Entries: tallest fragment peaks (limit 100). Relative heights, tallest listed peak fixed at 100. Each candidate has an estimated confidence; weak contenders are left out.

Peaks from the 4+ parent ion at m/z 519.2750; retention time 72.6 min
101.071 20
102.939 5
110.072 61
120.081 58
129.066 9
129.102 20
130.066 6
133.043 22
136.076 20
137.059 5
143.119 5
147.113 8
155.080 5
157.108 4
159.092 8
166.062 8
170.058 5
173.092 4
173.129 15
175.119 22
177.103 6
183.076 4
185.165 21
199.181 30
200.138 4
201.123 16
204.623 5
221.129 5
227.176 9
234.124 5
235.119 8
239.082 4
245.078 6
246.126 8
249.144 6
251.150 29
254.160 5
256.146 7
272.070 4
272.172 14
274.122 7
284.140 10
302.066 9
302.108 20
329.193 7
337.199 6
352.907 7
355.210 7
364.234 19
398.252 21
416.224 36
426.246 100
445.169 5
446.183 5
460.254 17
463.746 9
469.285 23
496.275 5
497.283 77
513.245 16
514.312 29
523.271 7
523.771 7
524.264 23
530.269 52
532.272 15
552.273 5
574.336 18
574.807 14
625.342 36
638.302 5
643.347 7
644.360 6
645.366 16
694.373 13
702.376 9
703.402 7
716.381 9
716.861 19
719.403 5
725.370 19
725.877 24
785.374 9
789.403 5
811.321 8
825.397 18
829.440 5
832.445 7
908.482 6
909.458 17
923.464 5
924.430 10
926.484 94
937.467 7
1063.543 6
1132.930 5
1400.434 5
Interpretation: RPTAAQC[Carbamidomethyl]LLHPWINSGPR
ID confidence: 99%
Competing matches: none close
Mods: carbamidomethylation on C7
Calculated mass: 2073.0690 Da
Order not shown by the fragments: R1-P2
Fragment ions: [(101.071, "imm(Q)"), (110.072, "imm(H)"), (133.043, "imm(C(cam))"), (155.080, "int. GP"), (157.108, "y1-H2O"), (159.092, "imm(W)"), (173.092, "int. TA"), (175.119, "y1"), (199.181, "int. LL-CO"), (204.623, "b4-H2O²⁺"), (227.176, "int. LL"), (235.119, "int. HP"), (246.126, "int. C[Carbamidomethyl]L-CO"), (249.144, "b5²⁺"), (251.150, "int. LH"), (254.160, "b2"), (256.146, "int. PW-CO"), (272.172, "y2"), (274.122, "int. C[Carbamidomethyl]L"), (284.140, "int. PW"), (329.193, "y3"), (337.199, "b3-H2O"), (355.210, "b3"), (364.234, "int. LLH"), (398.252, "a4"), (416.224, "y4"), (426.246, "b4"), (463.746, "y8²⁺"), (469.285, "a5"), (497.283, "b5"), (513.245, "y5-NH3"), (523.271, "y9-H2O²⁺"), (523.771, "y9-NH3²⁺"), (524.264, "int. C[Carbamidomethyl]LLH"), (530.269, "y5"), (532.272, "y9²⁺"), (574.807, "b10²⁺"), (625.342, "b6"), (643.347, "y6"), (645.366, "y11²⁺"), (716.381, "b12²⁺"), (716.861, "y12-NH3²⁺"), (725.370, "y12²⁺"), (725.877, "y12²⁺+i"), (785.374, "b7"), (789.403, "y13²⁺"), (829.440, "y7"), (908.482, "y8-H2O"), (909.458, "y8-NH3"), (926.484, "y8"), (1063.543, "y9")]

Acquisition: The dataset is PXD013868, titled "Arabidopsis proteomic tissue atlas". Sample origin: Arabidopsis thaliana. Sample conditions: strain: Columbia-0; genotype: wild type. Enzyme: trypsin. Fragmentation was carried out by HCD, with Q Exactive HF as the instrument.